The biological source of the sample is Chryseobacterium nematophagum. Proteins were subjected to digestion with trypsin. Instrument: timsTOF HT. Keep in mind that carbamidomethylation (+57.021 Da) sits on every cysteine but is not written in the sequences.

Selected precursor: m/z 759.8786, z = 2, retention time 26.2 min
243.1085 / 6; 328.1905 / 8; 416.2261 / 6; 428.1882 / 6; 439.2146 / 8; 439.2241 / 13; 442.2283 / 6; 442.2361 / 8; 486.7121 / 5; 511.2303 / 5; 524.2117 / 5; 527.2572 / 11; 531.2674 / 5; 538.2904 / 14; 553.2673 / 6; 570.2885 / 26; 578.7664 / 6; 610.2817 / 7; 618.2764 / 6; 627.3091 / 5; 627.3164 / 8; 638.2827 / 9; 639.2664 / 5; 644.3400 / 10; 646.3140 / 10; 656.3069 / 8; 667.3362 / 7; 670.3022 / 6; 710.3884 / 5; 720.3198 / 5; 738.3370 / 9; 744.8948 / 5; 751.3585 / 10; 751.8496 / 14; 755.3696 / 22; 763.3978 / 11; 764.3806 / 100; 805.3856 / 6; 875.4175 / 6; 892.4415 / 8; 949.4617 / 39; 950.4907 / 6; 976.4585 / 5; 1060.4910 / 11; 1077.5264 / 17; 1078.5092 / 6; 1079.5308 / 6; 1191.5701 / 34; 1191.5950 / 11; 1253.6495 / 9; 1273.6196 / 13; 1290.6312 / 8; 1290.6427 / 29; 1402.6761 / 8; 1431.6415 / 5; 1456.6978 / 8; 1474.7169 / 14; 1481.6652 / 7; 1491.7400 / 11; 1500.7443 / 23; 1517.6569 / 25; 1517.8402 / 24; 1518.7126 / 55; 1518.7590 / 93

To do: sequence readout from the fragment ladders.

Neutral precursor mass: 1517.743 Da, from m/z 759.8786 at charge 2+.

Starting from water plus a proton (19.018), the y series reads from the C-terminus:
y(n) 439.2146: +420.1968 = a stretch that the mass alone does not identify
y(n) 538.2904: +99.0758 = V
y(n) 667.3362: +129.0458 = tentatively E
y(n) 764.3806: +97.0444 = P
y(n) 892.4415: +128.0609 = Q
y(n) 949.4617: +57.0202 = G
y(n) 1077.5264: +128.0647 = Q
y(n) 1191.5701: +114.0437 = N
y(n) 1290.6312: +99.0611 = V
From: last y ion; to: whole peptide (MH+); difference: 228.12 = a gap, perhaps D + L/I, or E + V

The b series goes from the N-terminus, and its starting value is a proton (1.007):
b(n) 328.1905: +327.1832 = a stretch that the mass alone does not identify
b(n) 442.2283: +114.0378 = N
b(n) 570.2885: +128.0602 = Q
b(n) 627.3091: +57.0206 = G
b(n) 755.3696: +128.0605 = Q

That gives [228.12]VNQGQP[129.0458]V[420.1968]; these steps do not settle the rest.

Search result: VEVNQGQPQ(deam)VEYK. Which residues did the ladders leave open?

Gap 228.12 -> VE (228.111)
Gap 129.0458 -> Q(deam) (129.043)
Gap 420.1968 -> EYK (420.201)
The peptide's calculated mass is 1517.736 Da.

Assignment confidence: confident, 98%
Matched peaks:
int(NQ): 243.11
b3: 328.19
int(NQGQ): 428.19
y3: 439.21
b4: 442.23
y4: 538.29
b5-NH3: 553.27
b5: 570.29
b6-NH3: 610.28
int(PQ(deam)VEY): 618.28
b6: 627.31
y5: 667.34
b7-NH3: 738.34
parent-NH3(2+): 751.36
b7: 755.37
y6: 764.38
y7-NH3: 875.42
y7: 892.44
y8: 949.46
y9-NH3: 1060.49
y9: 1077.53
y10: 1191.57
y11-NH3: 1273.62
y11: 1290.63
y12-NH3: 1402.68